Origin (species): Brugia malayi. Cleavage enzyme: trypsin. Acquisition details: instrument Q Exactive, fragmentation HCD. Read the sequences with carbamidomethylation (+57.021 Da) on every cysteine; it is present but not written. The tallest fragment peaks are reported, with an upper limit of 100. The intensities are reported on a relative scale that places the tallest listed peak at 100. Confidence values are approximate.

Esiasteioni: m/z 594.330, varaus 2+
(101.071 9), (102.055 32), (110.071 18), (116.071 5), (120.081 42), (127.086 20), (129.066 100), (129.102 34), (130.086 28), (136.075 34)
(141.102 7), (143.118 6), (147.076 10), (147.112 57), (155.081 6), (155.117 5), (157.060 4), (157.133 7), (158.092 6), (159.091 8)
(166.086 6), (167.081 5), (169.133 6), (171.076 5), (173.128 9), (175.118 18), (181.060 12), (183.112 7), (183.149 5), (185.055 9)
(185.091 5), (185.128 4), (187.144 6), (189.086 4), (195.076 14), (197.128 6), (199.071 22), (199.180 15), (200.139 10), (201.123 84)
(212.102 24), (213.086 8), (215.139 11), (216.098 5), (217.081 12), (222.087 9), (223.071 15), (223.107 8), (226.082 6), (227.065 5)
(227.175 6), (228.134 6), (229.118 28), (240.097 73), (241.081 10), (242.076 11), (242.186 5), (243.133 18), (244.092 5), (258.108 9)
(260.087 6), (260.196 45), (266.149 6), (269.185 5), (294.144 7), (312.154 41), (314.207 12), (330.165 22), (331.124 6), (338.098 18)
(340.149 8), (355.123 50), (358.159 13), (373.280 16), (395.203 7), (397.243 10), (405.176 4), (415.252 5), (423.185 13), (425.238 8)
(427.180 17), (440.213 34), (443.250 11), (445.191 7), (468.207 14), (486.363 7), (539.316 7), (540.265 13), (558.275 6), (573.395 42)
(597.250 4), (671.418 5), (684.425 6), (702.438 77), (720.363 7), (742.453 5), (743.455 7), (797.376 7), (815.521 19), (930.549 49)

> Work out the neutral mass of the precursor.
1186.645 Da [(m/z − 1.00728) × 2].

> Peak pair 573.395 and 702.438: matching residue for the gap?
The difference is 129.043, which corresponds to glutamate (E), residue mass 129.043.

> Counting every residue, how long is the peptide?
The peptide has 10 residues.

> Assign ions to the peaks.
| m/z | ion |
|---|---|
| 101.071 | Q immonium |
| 102.055 | a1 |
| 129.102 | y1-H2O |
| 130.086 | y1-NH3 |
| 147.112 | y1 |
| 240.097 | b2-H2O |
| 241.081 | b2-NH3 |
| 242.186 | y2-H2O |
| 258.108 | b2 |
| 260.196 | y2 |
| 312.154 | internal-IES-H2O |
| 314.207 | internal-SLI |
| 330.165 | internal-IES |
| 340.149 | internal-DIE-H2O |
| 355.123 | b3-H2O |
| 358.159 | internal-DIE |
| 373.280 | y3 |
| 443.250 | internal-IESL |
| 445.191 | internal-DIES |
| 468.207 | b4-H2O |
| 486.363 | y4 |
| 573.395 | y5 |
| 597.250 | b5-H2O |
| 684.425 | y6-H2O |
| 702.438 | y6 |
| 815.521 | y7 |
| 930.549 | y8 |

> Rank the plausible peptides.
EQDIESLIIK
ID confidence: high, 99%

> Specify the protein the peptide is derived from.
PAZ domain containing protein (Bm4557, A0A7I4KHG5), residues 558 to 567.

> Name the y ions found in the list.
y1, y2, y3, y4, y5, y6, y7 and y8.

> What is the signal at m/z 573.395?
The annotation at m/z 573.395 is y5, which stands for the last 5 residues (SLIIK), charge 1+.

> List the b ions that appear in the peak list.
b2.